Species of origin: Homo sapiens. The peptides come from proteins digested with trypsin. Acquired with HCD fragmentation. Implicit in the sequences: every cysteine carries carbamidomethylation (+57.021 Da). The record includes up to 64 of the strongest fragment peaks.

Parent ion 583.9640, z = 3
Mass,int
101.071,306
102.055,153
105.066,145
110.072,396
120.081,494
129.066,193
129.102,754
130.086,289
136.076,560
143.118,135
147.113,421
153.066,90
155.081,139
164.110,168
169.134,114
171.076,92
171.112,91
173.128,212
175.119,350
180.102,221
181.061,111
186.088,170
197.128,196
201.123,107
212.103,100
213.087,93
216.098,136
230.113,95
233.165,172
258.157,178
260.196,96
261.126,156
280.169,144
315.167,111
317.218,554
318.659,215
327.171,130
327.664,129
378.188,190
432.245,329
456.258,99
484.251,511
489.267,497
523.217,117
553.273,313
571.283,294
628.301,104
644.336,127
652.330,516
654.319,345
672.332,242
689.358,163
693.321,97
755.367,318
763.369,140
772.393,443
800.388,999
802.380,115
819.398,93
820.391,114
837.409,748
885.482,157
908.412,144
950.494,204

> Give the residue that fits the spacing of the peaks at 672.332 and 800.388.
The observed gap, 128.056, agrees with the residue mass of glutamine (Q), 128.059.

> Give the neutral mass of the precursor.
Evaluating 3 × (m/z − 1.00728) gives 1748.870 Da.

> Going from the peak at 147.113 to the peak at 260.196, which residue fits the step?
It works out to 113.083, which fits leucine or isoleucine (L/I) (residue mass 113.084).

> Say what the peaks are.
800.388  b7
129.102  y1-H2O
837.409  y8
136.076  imm(Y)
317.218  y3
652.330  y6
484.251  b4
489.267  y5
772.393  a7
147.113  y1
654.319  b6-H2O
432.245  y4
553.273  b5-H2O
101.071  imm(Q)
571.283  b5
130.086  y1-NH3
672.332  b6
950.494  y9
258.157  b2
186.088  internal GQ
102.055  imm(E)
143.118  internal IG-CO
327.664  b6-H2O++
644.336  a6
820.391  y8-NH3
212.103  internal TQ-H2O
456.258  a4
260.196  y2
230.113  internal TQ
171.112  internal IG

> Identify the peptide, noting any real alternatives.
RTPESTQIGQYGN(deam)GLK
Probability: 0.99

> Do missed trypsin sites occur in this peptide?
The chain stayed uncut after R1, which makes 1.